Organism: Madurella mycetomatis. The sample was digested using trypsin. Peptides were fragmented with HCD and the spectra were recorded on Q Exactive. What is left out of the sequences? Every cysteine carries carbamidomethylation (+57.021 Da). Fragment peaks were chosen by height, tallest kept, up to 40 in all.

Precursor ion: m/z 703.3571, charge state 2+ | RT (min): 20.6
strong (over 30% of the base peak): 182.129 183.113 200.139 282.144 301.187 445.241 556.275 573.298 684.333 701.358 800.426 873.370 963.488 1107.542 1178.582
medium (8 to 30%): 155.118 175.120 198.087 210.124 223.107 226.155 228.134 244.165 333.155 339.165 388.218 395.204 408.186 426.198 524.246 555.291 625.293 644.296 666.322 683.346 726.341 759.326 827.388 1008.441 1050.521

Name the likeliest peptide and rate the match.
QVAGSYVQQGSGPK
Confidence: 0.99
Also possible: none found

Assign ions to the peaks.
244.165 [y2] | 301.187 [y3] | 388.218 [y4] | 445.241 [y5] | 573.298 [y6] | 701.358 [y7] | 800.426 [y8] | 963.488 [y9] | 1050.521 [y10] | 1107.542 [y11] | 1178.582 [y12] | 228.134 [b2] | 226.155 [y2-H2O] | 555.291 [y6-H2O] | 556.275 [y6-NH3] | 683.346 [y7-H2O] | 684.333 [y7-NH3] | 210.124 [b2-H2O] | 282.144 [b3-NH3] | 339.165 [b4-NH3] | 426.198 [b5-NH3] | 200.139 [a2]

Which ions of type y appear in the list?
y2, y3, y4, y5, y6, y7, y8, y9, y10, y11 and y12.